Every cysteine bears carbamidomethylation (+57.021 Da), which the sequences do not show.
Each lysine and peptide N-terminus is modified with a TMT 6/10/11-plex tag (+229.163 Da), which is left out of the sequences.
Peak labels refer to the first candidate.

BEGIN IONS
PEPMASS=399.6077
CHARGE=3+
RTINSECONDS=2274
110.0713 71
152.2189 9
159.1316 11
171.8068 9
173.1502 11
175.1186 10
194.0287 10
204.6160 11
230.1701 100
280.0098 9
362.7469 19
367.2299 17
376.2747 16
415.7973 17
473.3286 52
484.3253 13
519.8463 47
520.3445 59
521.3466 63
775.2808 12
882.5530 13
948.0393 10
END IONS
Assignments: no assignments
Hits: no reliable match

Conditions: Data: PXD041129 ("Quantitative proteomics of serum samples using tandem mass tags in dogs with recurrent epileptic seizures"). The origin of the sample is Canis lupus. Serum proteins reduced, alkylated, acetone precipitated, trypsin digested, TMT six-plex labeled, combined with internal standard pool; nanoLC C18 120 min gradient, Q Exactive Plus DDA Top8. Sample details: material: serum. The peptides come from proteins digested with trypsin.